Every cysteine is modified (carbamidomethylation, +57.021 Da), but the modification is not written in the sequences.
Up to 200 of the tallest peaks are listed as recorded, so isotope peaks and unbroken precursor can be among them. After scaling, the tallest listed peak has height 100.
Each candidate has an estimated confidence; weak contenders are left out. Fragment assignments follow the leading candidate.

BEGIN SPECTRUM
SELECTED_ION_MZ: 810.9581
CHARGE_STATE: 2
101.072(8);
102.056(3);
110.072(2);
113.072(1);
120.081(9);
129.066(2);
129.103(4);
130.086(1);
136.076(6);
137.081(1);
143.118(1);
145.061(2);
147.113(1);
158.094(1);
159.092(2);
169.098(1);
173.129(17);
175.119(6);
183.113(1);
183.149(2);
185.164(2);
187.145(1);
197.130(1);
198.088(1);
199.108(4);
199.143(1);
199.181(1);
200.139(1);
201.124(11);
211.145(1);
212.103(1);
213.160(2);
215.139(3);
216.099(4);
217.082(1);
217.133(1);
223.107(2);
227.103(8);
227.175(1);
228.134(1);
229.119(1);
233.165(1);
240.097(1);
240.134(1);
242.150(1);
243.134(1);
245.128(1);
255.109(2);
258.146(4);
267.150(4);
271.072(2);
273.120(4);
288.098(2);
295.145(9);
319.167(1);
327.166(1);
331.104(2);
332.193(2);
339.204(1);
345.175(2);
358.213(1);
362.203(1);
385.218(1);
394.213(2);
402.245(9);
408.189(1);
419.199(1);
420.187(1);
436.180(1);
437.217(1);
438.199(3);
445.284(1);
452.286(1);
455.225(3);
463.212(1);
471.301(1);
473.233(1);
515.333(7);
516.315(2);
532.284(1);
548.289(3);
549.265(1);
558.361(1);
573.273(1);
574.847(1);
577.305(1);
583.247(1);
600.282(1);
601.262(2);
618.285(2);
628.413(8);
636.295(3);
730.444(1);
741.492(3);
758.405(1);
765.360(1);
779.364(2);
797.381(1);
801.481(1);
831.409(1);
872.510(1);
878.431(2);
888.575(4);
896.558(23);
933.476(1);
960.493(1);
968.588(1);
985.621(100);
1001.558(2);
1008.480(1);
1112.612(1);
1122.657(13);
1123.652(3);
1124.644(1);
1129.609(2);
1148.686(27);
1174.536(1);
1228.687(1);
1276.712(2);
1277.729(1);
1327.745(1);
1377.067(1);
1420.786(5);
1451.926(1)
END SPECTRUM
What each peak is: 175.119: y1 | 402.245: y4 | 515.333: y5 | 628.413: y6 | 741.492: y7 | 888.575: y8 | 985.621: y9 | 1148.686: y10 | 574.847: y10^2+ | 1420.786: y13 | 201.124: b2 | 258.146: b3 | 345.175: b4 | 473.233: b5 | 636.295: b6 | 1276.712: b12 | 158.094: y1-NH3 | 385.218: y4-NH3 | 968.588: y9-NH3 | 183.113: b2-H2O | 240.134: b3-H2O | 327.166: b4-H2O | 455.225: b5-H2O | 618.285: b6-H2O | 173.129: a2 | 145.061: int GS | 198.088: int SQ-H2O | 199.181: int LL-CO | 216.099: int SQ | 217.133: int PF-CO | 227.175: int LL | 228.134: int LGG | 245.128: int PF | 255.109: int GSQ-H2O | 273.120: int GSQ | 358.213: int PFL | 471.301: int PFLL | 101.072: Q immonium | 120.081: F immonium | 136.076: Y immonium | 137.081: Y immonium isotope
Best candidate: SLGSQYPFLLLGGLR, probability 0.99
Modifications: none; Molecular formula: C76H121N19O20; Precursor error: -1.2 ppm; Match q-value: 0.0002; Neutral mass: 1619.902 Da; Residues whose order the peaks leave open: S1-L2, G13-L14

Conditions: Species sampled: Trypanosoma brucei. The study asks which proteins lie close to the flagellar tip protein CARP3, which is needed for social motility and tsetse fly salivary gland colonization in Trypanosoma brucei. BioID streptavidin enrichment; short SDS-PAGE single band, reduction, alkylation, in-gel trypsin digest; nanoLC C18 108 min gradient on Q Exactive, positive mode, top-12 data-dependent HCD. Conditions of this sample: material: cells; time: bloodstream form. Cleavage enzyme: trypsin. What were the spectra measured on? Q Exactive. Fragments with a clear isotope pattern were recalculated as singly charged ions.